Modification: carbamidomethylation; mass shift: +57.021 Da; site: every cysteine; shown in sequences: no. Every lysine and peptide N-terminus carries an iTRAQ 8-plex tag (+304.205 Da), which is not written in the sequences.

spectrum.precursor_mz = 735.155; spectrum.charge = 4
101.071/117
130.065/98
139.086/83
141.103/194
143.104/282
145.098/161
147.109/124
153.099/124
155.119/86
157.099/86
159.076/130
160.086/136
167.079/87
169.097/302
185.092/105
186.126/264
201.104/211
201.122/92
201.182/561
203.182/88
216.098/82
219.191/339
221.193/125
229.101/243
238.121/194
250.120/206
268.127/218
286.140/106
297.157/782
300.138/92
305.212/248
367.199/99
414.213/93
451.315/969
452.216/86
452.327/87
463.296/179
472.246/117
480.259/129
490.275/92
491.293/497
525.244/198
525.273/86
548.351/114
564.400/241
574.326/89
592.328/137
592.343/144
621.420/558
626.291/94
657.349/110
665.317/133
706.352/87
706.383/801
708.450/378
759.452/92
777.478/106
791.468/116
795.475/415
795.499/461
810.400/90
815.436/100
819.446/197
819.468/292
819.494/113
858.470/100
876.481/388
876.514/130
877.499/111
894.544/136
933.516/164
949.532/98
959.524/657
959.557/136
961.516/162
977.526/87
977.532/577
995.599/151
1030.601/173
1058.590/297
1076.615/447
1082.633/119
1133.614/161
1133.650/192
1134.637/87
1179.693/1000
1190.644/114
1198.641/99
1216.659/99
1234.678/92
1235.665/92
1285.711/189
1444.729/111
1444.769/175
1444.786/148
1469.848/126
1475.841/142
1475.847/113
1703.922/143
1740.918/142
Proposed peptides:
* WTNLGTVGTPMPAQPSTVSSGLK [very high, 99%]
Modified residues: only the fixed ones
Calculated mass: 2936.5891 Da
Bonds covered: 19 of 22
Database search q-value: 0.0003
Protein match: Amyloid beta A4 precursor protein-binding family B member 1-interacting protein (Apbb1ip, Q8R5A3)
Taxon: Mus musculus
Measured neutral mass: 2936.591 Da
Order taken from the database: P10-M11, P12-Q14
Peak annotations: 451.315 = y1; 564.400 = y2; 621.420 = y3; 708.450 = y4; 795.499 = y5; 894.544 = y6; 995.599 = y7; 1082.633 = y8; 1179.693 = y9; 1475.841 = y12; 1703.922 = y14; 491.293 = b1; 592.343 = b2; 706.383 = b3; 819.468 = b4; 876.481 = b5; 977.532 = b6; 1076.615 = b7; 1133.614 = b8; 1234.678 = b9; 777.478 = y5-H2O; 574.326 = b2-H2O; 858.470 = b5-H2O; 959.524 = b6-H2O; 1058.590 = b7-H2O; 1216.659 = b9-H2O; 1444.769 = b11-H2O; 1740.918 = b14-H2O; 463.296 = a1; 791.468 = a4; 949.532 = a6; 141.103 = int. PA-CO; 159.076 = int. GT; 169.097 = int. PA; 185.092 = int. PS; 201.104 = int. PM-CO; 201.122 = int. TV; 216.098 = int. TN; 229.101 = int. PM; 268.127 = int. PST-H2O; 286.140 = int. PST; 297.157 = int. PAQ; 300.138 = int. MPA; 525.244 = int. PMPAQ; 101.071 = Q immonium; 305.212 = tag ion

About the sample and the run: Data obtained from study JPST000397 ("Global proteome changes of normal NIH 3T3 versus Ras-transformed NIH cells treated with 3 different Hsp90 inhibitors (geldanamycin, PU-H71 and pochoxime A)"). Sample source (organism): Mus musculus. Recorded for this sample: material: cultured fibroblast cells; time: 24 h treatment; medium: DMEM with 10% fetal bovine serum; mixed in run: normal NIH-3T3 and Ras-transformed NIH-3T3 cells treated with vehicle (DMSO), geldanamycin, PU-H71 or pochoxime A. Digested with trypsin. These spectra were measured on TripleTOF 5600.